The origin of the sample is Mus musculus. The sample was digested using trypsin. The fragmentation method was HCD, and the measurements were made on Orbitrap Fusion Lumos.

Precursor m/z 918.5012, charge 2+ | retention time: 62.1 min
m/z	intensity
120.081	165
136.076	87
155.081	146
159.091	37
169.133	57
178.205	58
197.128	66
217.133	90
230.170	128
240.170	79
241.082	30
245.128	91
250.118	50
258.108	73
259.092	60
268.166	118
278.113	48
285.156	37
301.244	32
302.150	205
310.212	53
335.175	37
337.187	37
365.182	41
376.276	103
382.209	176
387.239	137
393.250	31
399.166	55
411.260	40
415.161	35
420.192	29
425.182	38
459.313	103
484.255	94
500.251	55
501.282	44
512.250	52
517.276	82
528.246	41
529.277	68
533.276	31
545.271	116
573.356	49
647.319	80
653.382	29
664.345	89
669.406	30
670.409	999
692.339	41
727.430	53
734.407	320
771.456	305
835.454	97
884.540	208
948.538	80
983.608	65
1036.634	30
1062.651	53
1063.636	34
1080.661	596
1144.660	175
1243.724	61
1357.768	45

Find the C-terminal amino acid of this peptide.
Residue: lysine (K).

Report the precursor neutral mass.
With 1.00728 as the proton mass, (m/z − 1.00728) × 2 = 1834.988 Da.

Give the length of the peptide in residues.
Peptide length = 14 residues.

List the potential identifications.
FPGINYPVLTPNM[+15.9949]K[+229.1629] [very high]

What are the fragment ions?
| m/z | ion |
|---|---|
| 376.276 | y1 |
| 734.407 | y4 |
| 835.454 | y5 |
| 948.538 | y6 |
| 1144.660 | y8 |
| 245.128 | b2 |
| 302.150 | b3 |
| 529.277 | b5 |
| 692.339 | b6 |
| 459.313 | y2-CH4SO |
| 573.356 | y3-CH4SO |
| 670.409 | y4-CH4SO |
| 771.456 | y5-CH4SO |
| 884.540 | y6-CH4SO |
| 983.608 | y7-CH4SO |
| 1080.661 | y8-CH4SO |
| 1243.724 | y9-CH4SO |
| 1357.768 | y10-CH4SO |
| 512.250 | b5-NH3 |
| 217.133 | a2 |
| 501.282 | a5 |
| 664.345 | a6 |
| 268.166 | internal PGI |
| 285.156 | internal GIN |
| 310.212 | internal PVL |
| 382.209 | internal PGIN |
| 411.260 | internal PVLT |
| 545.271 | internal PGINY |
| 120.081 | Imm-F |
| 136.076 | Imm-Y |
| 230.170 | intact tag |